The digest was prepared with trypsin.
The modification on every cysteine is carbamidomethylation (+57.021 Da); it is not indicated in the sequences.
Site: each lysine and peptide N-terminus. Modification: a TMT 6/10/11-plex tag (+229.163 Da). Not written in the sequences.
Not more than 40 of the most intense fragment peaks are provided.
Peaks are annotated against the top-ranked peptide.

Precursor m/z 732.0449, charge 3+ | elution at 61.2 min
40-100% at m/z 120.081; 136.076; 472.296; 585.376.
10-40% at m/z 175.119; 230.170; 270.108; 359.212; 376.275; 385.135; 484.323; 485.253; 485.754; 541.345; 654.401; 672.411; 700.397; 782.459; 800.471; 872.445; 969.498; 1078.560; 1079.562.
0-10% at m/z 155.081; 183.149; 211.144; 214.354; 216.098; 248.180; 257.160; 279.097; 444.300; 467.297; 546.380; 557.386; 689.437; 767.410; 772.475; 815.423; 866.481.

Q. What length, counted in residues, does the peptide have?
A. Peptide length = 17 residues.

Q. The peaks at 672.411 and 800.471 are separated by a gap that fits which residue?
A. The observed gap, 128.060, agrees with the residue mass of glutamine (Q), 128.059.

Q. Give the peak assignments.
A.
ion	m/z
imm. F	120.081
imm. Y	136.076
int PG	155.081
y1	175.119
int PI-CO	183.149
int PI	211.144
int SQ	216.098
tag ion	230.170
y2-NH3	257.160
int PGD	270.108
int YD	279.097
b1	359.212
int PGDD	385.135
a2	444.300
y4-NH3	467.297
b2	472.296
y4	484.323
y9^2	485.253
y9^2 13C	485.754
a3	557.386
b3	585.376
b4-H2O	654.401
b4	672.411
y6	700.397
a5	772.475
b5-H2O	782.459
b5	800.471
y7	815.423
y8	872.445
y9	969.498
b7	1078.560
b7 13C	1079.562

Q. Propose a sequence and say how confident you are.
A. ELLSQYDFPGDDTPIVR
Probability: 99%

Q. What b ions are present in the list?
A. b1, b2, b3, b4, b5 and b7.